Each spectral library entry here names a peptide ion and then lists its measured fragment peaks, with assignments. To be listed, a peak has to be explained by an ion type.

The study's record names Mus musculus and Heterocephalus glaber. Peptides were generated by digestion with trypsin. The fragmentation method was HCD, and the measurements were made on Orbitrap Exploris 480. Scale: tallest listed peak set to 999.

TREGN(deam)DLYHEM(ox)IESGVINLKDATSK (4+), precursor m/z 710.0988
110.072 360 immonium H
129.102 466 y1-H2O
130.086 151 y1-NH3
136.076 182 immonium Y
147.114 244 y1
216.133 98 y2-H2O
228.134 119 internal IN
234.146 229 y2
335.193 93 y3
406.232 255 y4
438.743 181 y8++
495.286 291 y9++
521.258 435 y5
544.246 214 b9++
559.249 228 b5
608.766 321 b10++
629.985 122 y17+++
649.353 645 y6
674.268 417 b6
682.285 636 b11++
694.100 460 prec-CH4SO++++
694.349 437 prec-CH4SO++++ iso1
705.593 189 prec-H2O++++
705.841 294 prec-NH3++++
737.910 99 y14++
738.825 373 b12++
762.440 434 y7
787.360 219 b7
803.352 470 b13++
837.856 142 b14-H2O++
846.869 170 b14++
859.453 238 y8-NH3
866.371 728 b15-H2O++
875.375 999 b15++
922.425 136 a8
924.910 843 b16++
950.424 655 b8
981.457 215 b17++
989.574 278 y9
1038.480 205 b18++
1087.483 173 b9
1216.528 108 b10
Match confidence: 0.95

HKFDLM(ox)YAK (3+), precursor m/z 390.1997
110.071 999 immonium H
120.081 284 immonium F
129.103 967 y1-H2O
130.087 526 y1-NH3
136.076 654 immonium Y
147.113 667 y1
218.151 506 y2
264.632 353 b4++
266.162 207 b2
321.178 149 b5++
368.867 772 prec-CH4SO+++
381.213 547 y3
413.227 225 b3
464.249 556 y4-CH4SO
510.245 326 b4-H2O
528.252 841 b4
577.333 146 y5-CH4SO
623.333 179 b5-H2O
641.334 228 b5
Match confidence: 0.99

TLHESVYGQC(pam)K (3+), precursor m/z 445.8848
129.103 227 y1-H2O
136.075 999 immonium Y
147.113 223 y1
321.160 613 y2
352.199 235 b3
481.237 186 b4
506.242 853 y4
550.269 268 b5-H2O
568.269 293 b5
669.305 456 y5
Match confidence: 0.90

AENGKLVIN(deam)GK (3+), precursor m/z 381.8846
129.102 641 y1-H2O
130.087 87 y1-NH3
147.113 279 y1
173.093 526 a2
186.124 203 y2-H2O
201.088 172 b2
204.134 646 y2
319.163 999 y3
414.239 114 y4-H2O
432.246 500 y4
472.280 213 y9++
531.313 299 y5
644.400 302 y6
Match confidence: 0.99

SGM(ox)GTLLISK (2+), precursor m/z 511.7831
117.066 144 a2
129.103 285 y1-H2O
130.086 146 y1-NH3
145.062 183 b2
147.113 269 y1
216.135 167 y2-H2O
228.098 87 b3-CH4SO
234.146 928 y2
254.152 160 internal GTL-H2O
272.162 247 internal GTL
292.095 151 b3
347.231 500 y3
385.245 332 internal GTLL
460.313 350 y4
479.783 353 prec-CH4SO++
502.771 92 prec-H2O++
545.238 110 b6-H2O
573.398 254 y5
612.335 117 b7-CH4SO
674.444 168 y6
713.458 146 y7-H2O
725.424 108 b8-CH4SO
731.468 999 y7
878.509 90 y8
Match confidence: 0.99